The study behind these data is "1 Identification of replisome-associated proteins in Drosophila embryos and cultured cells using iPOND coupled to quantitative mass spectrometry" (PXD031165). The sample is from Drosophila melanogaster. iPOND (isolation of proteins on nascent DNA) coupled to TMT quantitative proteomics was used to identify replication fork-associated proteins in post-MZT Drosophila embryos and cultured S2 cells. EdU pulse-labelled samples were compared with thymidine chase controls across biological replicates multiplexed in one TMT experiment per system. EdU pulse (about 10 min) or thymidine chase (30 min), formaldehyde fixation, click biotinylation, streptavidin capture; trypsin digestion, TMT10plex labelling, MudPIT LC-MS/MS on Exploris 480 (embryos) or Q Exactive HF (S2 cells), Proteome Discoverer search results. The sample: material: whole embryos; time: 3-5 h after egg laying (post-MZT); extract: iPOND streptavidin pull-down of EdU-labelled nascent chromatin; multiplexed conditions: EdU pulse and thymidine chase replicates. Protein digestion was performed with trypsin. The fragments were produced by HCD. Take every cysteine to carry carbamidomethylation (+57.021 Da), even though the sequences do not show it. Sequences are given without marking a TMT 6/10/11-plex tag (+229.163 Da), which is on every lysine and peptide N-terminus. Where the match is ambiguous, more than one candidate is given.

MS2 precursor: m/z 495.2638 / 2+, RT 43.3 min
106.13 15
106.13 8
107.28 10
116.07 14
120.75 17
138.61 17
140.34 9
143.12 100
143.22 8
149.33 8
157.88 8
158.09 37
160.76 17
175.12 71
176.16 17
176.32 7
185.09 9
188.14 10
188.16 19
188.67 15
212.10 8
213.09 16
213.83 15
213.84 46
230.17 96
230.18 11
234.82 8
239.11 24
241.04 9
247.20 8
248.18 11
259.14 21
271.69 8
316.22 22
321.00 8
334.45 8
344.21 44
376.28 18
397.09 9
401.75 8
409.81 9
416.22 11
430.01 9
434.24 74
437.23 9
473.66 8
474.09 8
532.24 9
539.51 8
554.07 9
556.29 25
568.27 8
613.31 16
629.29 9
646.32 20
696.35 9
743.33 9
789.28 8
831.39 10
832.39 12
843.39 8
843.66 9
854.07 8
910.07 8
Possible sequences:
1. NPDGTTR, probability 0.85
2. another sequence or form, probability 0.15
Modifications: only the fixed ones; Error: -1.0 ppm; Intensity explained: 41%; Taxon: Drosophila melanogaster; Precursor neutral mass: 988.513 Da
Ion assignments: 158.09 (y1-NH3) | 175.12 (y1) | 230.17 (cleaved tag) | 259.14 (y2-NH3) | 316.22 (a1) | 344.21 (b1) | 416.22 (y4-H2O) | 434.24 (y4) | 532.24 (y5-NH3) | 556.29 (b3) | 613.31 (b4) | 629.29 (y6-NH3) | 646.32 (y6) | 696.35 (b5-H2O)